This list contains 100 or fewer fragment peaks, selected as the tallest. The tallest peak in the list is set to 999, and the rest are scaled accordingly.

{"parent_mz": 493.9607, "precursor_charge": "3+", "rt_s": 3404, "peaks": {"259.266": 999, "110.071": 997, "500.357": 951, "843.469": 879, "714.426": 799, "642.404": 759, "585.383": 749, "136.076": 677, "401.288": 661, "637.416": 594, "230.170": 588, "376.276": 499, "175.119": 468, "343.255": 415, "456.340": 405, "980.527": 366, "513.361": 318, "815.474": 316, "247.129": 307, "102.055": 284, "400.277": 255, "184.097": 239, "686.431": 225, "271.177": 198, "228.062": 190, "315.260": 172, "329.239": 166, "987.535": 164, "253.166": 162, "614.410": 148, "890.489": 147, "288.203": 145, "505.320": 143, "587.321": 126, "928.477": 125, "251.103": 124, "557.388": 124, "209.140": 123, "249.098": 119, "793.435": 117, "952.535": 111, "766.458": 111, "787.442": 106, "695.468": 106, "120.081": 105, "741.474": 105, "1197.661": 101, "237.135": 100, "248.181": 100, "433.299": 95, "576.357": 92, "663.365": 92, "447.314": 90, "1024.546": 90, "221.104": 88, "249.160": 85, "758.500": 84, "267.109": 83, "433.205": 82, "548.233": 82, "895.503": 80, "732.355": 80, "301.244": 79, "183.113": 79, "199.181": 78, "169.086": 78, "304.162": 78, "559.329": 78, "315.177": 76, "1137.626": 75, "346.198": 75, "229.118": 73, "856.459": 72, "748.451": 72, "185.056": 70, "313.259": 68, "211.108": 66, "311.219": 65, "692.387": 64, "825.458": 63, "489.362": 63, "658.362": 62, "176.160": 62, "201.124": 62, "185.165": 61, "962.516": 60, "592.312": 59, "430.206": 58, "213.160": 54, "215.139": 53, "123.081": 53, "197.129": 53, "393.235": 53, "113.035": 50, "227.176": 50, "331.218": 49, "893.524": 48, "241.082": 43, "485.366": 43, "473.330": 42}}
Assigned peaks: 175.119 (y1 +R); 288.203 (y2 +I); 401.288 (y3 +I); 500.357 (y4 +V); 637.416 (y5 +H); 766.458 (y6 +E); 895.503 (y7 +E); 1024.546 (y8 +E); 1137.626 (y9 +L); 343.255 (b1 +(tmt)-I); 456.340 (b2 +L); 585.383 (b3 +E); 714.426 (b4 +E); 843.469 (b5 +E); 980.527 (b6 +H); 271.177 (y2-17); 748.451 (y6-18); 825.458 (b5-18); 962.516 (b6-18); 315.260 (a1); 557.388 (a3); 686.431 (a4); 815.474 (a5); 952.535 (a6); 185.165 (internal-VI-28); 199.181 (internal-II-28); 209.140 (internal-HV-28); 213.160 (internal-VI); 227.176 (internal-II); 237.135 (internal-HV); 249.098 (internal-EH-18); 267.109 (internal-EH); 102.055 (E immonium); 110.071 (H immonium); 230.170 (tag ion)
Possible peptides:
1. (tmt)-ILEEEHVIIR (secure)
Modifications: a TMT 6/10/11-plex tag on the N-terminus | Elemental formula: C64[13C]4H115N16[15N]O19 | Calculated monoisotopic mass: 1478.8660 Da | Intensity explained: 54% | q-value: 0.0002 | Measured neutral mass: 1478.860 Da | Residues the ladder does not order: none

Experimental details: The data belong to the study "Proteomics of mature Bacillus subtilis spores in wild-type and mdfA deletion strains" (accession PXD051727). The biological material was derived from Bacillus subtilis PY79. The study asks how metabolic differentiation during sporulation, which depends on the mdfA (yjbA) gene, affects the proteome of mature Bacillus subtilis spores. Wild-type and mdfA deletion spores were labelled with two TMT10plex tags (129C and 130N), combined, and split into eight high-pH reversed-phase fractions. Conditions of this sample: strain: PY79; material: mature spores; extract: high pH reversed-phase peptide fraction; fraction: 1. Proteolytic enzyme: trypsin. Run on Orbitrap Fusion.